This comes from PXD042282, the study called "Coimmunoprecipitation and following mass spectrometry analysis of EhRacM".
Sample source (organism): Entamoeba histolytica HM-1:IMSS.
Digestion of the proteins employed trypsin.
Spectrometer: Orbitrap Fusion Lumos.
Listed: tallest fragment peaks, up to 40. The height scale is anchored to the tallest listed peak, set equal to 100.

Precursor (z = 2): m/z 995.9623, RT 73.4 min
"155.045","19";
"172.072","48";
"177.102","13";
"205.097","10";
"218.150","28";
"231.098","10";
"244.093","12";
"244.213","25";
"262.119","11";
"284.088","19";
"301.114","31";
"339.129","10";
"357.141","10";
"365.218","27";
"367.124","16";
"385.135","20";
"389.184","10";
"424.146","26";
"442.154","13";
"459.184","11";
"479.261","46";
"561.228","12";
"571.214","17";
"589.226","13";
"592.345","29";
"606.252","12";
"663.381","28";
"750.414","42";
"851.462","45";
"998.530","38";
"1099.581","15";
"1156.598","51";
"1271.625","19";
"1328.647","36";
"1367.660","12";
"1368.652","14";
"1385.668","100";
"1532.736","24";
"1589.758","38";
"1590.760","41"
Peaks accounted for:
- y2 +AK, 218.150
- y3 +F, 365.218
- y4 +N, 479.261
- y5 +L, 592.345
- y6 +A, 663.381
- y7 +S, 750.414
- y8 +T, 851.462
- y9 +F, 998.530
- y10 +T, 1099.581
- y11 +G, 1156.598
- y12 +D, 1271.625
- y13 +G, 1328.647
- y14 +G, 1385.668
- y15 +F, 1532.736
- y16 +G, 1589.758
- b2 +GN, 172.072
- b3 +E, 301.114
- b5 +TG, 459.184
- b6 +F, 606.252
- y14-H2O, 1367.660
- y14-NH3, 1368.652
- b2-NH3, 155.045
- b3-NH3, 284.088
- b4-NH3, 385.135
- b5-NH3, 442.154
- b6-NH3, 589.226
- internal-GF-CO, 177.102
- internal-GF, 205.097
- internal-ET, 231.098
- internal-NE, 244.093
- internal-NF, 262.119
- y16 isotope, 1590.760
Proposed peptide: GNETGFGGDGTFTSALNFAK (prob. 99%)
Chemical formula: C87H127N23O31 | Calculated mass: 1989.9068 Da | Precursor error: +1.6 ppm | Intensity explained: 87% | Source protein: AP complex mu/sigma subunit domain-containing protein (EHI_122850, C4M5L6) | Position in protein: 156-175